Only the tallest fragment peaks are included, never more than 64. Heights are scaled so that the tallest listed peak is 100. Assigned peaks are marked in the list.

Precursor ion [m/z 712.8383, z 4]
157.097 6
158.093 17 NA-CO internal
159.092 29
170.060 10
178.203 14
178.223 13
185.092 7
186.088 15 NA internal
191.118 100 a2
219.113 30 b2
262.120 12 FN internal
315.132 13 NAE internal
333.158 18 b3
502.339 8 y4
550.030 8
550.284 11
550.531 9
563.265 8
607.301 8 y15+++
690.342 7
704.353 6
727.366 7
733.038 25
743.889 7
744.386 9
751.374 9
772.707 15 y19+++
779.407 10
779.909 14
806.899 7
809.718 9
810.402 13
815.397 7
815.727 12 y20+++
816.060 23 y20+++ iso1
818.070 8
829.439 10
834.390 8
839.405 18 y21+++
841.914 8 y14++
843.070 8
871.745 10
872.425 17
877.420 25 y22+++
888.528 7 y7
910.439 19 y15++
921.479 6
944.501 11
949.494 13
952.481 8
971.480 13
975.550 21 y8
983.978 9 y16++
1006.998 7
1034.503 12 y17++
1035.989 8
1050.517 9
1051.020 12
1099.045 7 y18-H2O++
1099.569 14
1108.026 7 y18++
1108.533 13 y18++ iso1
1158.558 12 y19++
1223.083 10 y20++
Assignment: AFNAETFTFHADM(+15.99)C(+57.02)TLSEKEKQVK - 99%
PTMs: oxidation on M13 and carbamidomethylation on C14
Elemental formula: C124H190N32O41S2
Precursor mass error: +1.2 ppm
Matched intensity: 52%
Backbone bonds with an ion: 12 of 23
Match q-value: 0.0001
Measured neutral mass: 2847.324 Da
Order not shown by the fragments: A1-F2, A11-L16, E18-E20, K21-K24

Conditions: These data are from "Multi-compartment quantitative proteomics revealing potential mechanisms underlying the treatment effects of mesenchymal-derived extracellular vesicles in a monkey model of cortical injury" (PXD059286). This sample is of Macaca mulatta origin. Experimental condition: material: depleted plasma; health: cortical injury of primary motor cortex; time: 14 days after injury (before second infusion). Digestion: trypsin. Recorded with HCD fragmentation (instrument: Orbitrap Fusion Lumos).